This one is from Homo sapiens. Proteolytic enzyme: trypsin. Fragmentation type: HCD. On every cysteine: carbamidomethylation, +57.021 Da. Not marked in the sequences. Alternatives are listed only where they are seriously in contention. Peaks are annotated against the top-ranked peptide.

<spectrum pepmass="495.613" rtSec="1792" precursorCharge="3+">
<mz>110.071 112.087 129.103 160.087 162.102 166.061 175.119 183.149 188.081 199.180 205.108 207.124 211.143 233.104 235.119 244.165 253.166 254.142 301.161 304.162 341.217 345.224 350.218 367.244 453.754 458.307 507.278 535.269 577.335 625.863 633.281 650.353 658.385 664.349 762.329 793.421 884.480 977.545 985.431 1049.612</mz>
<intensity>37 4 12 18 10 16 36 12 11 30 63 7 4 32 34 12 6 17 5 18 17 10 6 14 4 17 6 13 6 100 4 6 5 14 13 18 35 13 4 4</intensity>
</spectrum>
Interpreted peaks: 175.119 is y1 +R | 345.224 is y3 +AV | 458.307 is y4 +L | 658.385 is y6 +AE | 884.480 is y8 +PE | 577.335 is y10++ +LR | 625.863 is y11++ +P | 235.119 is b2 +PH | 207.124 is a2 | 183.149 is int(PL-CO) | 211.143 is int(PL) | 367.244 is int(PLR) | 110.071 is H immonium | 112.087 is R-NH3 immonium
Top hit: PHPLRPEAELAVR
Confidence: 90%
Not ruled out: none in contention
Formula: C66H109N21O18; Theoretical neutral mass: 1483.8259 Da; Backbone bonds with an ion: 7 of 12; Protein: BTB/POZ domain-containing protein KCTD17 (KCTD17, Q8N5Z5); Stretches of unproven order: P1-H2, L4-R5, P6-E7, A8-E9, A11-V12